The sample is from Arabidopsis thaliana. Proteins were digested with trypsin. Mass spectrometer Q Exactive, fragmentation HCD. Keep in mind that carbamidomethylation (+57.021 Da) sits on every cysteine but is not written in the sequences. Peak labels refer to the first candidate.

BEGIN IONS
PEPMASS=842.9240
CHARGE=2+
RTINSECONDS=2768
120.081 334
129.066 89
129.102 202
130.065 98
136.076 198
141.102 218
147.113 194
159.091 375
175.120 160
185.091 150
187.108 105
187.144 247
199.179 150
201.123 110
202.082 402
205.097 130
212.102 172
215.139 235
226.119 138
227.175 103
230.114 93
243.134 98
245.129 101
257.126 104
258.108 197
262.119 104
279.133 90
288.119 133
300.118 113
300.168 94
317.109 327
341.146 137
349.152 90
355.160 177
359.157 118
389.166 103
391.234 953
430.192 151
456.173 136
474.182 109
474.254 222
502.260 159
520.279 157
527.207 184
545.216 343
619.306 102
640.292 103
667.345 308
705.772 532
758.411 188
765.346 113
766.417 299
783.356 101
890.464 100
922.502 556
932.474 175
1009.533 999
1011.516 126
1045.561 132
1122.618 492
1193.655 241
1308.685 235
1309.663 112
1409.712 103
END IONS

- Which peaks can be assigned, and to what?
  147.113 [y1 +K]; 391.234 [y3 +PF]; 520.279 [y4 +E]; 667.345 [y5 +F]; 766.417 [y6 +V]; 922.502 [y8 +GV]; 1009.533 [y9 +S]; 1122.618 [y10 +L]; 1193.655 [y11 +A]; 1308.685 [y12 +D]; 129.102 [y1-18]; 502.260 [y4-18]; 258.108 [b3-18]; 359.157 [b4-18]; 474.182 [b5-18]; 545.216 [b6-18]; 201.123 [LS internal]; 245.129 [PF internal]; 288.119 [TDA internal]; 389.166 [TTDA internal]; 120.081 [Imm-F]

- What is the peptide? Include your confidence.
  SSTTDALSGVVFEPFK
ID confidence: 99%

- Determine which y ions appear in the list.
  y1, y3, y4, y5, y6, y8, y9, y10, y11 and y12.

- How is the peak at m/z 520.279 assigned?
  The annotation at m/z 520.279 is y4, which stands for the last 4 residues (EPFK), charge 1+.